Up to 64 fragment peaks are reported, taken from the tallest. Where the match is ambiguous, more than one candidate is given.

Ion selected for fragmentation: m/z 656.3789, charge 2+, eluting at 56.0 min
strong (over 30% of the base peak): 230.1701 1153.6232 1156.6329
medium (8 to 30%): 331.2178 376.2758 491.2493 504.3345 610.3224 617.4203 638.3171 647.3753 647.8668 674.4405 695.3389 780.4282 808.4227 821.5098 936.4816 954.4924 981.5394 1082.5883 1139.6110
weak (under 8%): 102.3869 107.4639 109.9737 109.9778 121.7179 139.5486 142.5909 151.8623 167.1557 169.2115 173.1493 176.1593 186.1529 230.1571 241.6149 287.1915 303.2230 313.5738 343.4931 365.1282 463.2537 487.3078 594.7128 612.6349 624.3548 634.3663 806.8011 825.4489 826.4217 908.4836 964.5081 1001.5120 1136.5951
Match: (tmt)-TC(cam)FGIQK(tmt)
Estimated probability: 99%
Molecular formula: C53[13C]8H100N12[15N]2O15S | Error: +0.8 ppm | Bond coverage: 6 of 6 | Protein match: Sulfotransferase (LOC101091113, A0ABI7XJ22) | Position in protein: 255-261
Ion assignments: 230.1701 whole tag; 303.2230 a1; 331.2178 b1; 365.1282 C(cam)FG internal; 376.2758 y1; 463.2537 a2; 487.3078 y2-NH3; 491.2493 b2; 504.3345 y2; 610.3224 a3; 617.4203 y3; 638.3171 b3; 647.3753 precursor-H2O^2; 647.8668 precursor-NH3^2; 674.4405 y4; 695.3389 b4; 780.4282 a5; 808.4227 b5; 821.5098 y5; 908.4836 a6; 936.4816 b6; 964.5081 y6-NH3; 981.5394 y6

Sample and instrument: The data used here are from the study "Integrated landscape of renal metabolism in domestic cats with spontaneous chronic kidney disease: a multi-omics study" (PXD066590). Sample source (organism): Felis catus. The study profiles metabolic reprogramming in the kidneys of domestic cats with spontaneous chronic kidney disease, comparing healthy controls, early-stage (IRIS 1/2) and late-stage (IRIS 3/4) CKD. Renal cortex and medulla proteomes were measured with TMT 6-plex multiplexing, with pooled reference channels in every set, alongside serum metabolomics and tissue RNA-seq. Sample conditions: material: kidney medulla. Proteolysis was carried out with trypsin. Run on Orbitrap Fusion Lumos.